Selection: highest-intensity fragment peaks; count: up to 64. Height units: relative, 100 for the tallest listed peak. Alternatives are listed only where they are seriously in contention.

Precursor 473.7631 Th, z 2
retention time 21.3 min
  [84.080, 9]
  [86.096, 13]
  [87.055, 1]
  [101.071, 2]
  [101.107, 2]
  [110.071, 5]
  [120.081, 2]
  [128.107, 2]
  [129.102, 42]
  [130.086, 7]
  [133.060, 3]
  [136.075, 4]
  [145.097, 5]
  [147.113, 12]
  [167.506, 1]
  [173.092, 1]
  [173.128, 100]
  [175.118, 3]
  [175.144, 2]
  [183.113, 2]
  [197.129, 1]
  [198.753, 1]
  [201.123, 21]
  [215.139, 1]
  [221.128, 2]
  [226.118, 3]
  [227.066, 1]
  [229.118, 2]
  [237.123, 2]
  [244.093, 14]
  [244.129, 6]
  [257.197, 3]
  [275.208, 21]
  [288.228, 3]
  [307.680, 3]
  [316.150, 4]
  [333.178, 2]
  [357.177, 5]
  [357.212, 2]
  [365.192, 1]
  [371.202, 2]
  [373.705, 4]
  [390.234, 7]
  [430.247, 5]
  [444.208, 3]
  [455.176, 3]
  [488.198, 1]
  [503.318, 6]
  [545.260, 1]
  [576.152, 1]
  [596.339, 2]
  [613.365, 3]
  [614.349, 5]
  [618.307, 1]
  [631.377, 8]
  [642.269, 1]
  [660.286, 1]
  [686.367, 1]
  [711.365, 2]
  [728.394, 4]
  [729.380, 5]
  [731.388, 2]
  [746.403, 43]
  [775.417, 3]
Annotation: 84.080 -> K-17 immonium; 86.096 -> L/I immonium; 101.071 -> Q immonium; 101.107 -> K immonium; 129.102 -> y1-18; 130.086 -> y1-17; 147.113 -> y1; 173.128 -> a2; 183.113 -> b2-18; 201.123 -> b2; 229.118 -> int(LD); 244.093 -> int(DQ); 244.129 -> int(DK); 257.197 -> y2-18; 275.208 -> y2; 307.680 -> y5-17^2; 316.150 -> b3; 357.177 -> int(LDQ); 357.212 -> int(LDK); 365.192 -> y6-17^2; 373.705 -> y6^2; 390.234 -> y3; 430.247 -> y7^2; 444.208 -> b4; 503.318 -> y4; 613.365 -> y5-18; 614.349 -> y5-17; 631.377 -> y5; 728.394 -> y6-18; 729.380 -> y6-17; 746.403 -> y6
Suggested sequence: SLDQLDKK (99%)
Molecular formula: C40H71N11O15; Precursor mass error: -1.5 ppm; Intensity explained: 84%; Cleavages seen: 7 of 7; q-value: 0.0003; Precursor neutral mass: 945.512 Da

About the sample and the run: The sample comes from Prevotella intermedia ATCC 25611 = DSM 20706. Sample details: strain: ATCC 25611; medium: brain-heart infusion and tryptic soy broth with hemin, vitamin K and cysteine; time: 24 h growth. Protein digestion was performed with trypsin. The data come from Orbitrap Fusion Lumos.